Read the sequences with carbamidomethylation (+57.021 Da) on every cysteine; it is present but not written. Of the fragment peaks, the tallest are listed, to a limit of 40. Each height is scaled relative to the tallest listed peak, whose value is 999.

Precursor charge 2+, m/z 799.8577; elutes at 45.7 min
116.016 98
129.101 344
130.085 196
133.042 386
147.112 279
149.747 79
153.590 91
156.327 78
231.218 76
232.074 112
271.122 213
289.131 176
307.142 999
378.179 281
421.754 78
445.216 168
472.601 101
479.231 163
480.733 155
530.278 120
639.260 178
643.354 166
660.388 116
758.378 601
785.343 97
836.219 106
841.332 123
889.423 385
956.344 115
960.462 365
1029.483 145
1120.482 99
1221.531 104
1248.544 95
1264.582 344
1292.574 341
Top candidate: MREIIDMACTACK
P(correct): 99%
Competing matches: none in contention
Share of listed intensity explained: 83%; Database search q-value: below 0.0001; Precursor neutral mass: 1597.701 Da
Annotated peaks: y1-H2O+ = 129.101, y1-NH3+ = 130.085, imm(C(cam)) = 133.042, y1+ = 147.112, internal AC = 232.074, b2-NH3+ = 271.122, y2-H2O+ = 289.131, y2+ = 307.142, y3+ = 378.179, b7++ = 445.216, y4+ = 479.231, b8++ = 480.733, b4+ = 530.278, y5+ = 639.260, b5+ = 643.354, b6+ = 758.378, y7+ = 841.332, b7+ = 889.423, b8+ = 960.462, b9+ = 1120.482, b10+ = 1221.531, a11+ = 1264.582, b11+ = 1292.574

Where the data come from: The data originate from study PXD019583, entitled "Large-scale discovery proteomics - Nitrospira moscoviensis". The material is from Nitrospira moscoviensis. Recorded for this sample: run type: fraction series; strain: M-1; genome: NZ_CP011801.1; material: cells; medium: NOB mineral salts medium with nitrite; setting: membrane bioreactor, steady state; extract: soluble protein fraction, high pH reversed-phase fractionated; fraction: high pH fraction 6. For digestion, trypsin was used. Acquisition instrument: Q Exactive.